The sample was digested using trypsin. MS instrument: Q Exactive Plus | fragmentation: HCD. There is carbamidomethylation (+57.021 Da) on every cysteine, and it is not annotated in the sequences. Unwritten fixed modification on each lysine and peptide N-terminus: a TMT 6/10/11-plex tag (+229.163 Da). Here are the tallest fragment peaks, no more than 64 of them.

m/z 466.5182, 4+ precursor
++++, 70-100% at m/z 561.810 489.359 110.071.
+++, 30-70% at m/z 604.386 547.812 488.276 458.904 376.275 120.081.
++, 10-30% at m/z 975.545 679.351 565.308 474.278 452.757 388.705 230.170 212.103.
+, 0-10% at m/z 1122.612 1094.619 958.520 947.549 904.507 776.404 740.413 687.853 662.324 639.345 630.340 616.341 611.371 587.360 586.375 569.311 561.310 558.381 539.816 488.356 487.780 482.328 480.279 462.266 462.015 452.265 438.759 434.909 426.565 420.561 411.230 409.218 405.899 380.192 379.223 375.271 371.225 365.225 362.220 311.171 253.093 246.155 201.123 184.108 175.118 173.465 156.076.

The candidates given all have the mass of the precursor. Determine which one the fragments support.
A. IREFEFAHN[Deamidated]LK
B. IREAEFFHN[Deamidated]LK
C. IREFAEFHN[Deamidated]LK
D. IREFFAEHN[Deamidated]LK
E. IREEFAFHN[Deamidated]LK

Option E, IREEFAFHN[Deamidated]LK.

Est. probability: 0.99
What each peak is: 110.07: immonium H; 120.08: immonium F; 230.17: tag ion; 253.09: HN[Deamidated] internal; 371.23: y(4)^2+; 376.28: y(1); 379.22: b(4)^2+; 420.56: b(8)^3+; 452.76: b(5)^2+; 458.90: b(9)^3+; 462.02: precursor-H2O^4+; 462.27: precursor-NH3^4+; 480.28: y(6)^2+; 482.33: b(2)-NH3; 488.28: b(6)^2+; 489.36: y(2); 561.81: b(7)^2+; 586.38: y(3)-H2O; 587.36: y(3)-NH3; 604.39: y(3); 611.37: b(3)-NH3; 630.34: b(8)^2+; 687.85: b(9)^2+; 740.41: b(4)-NH3; 904.51: b(5); 947.55: a(6); 958.52: b(6)-NH3; 975.55: b(6); 1094.62: a(7); 1122.61: b(7)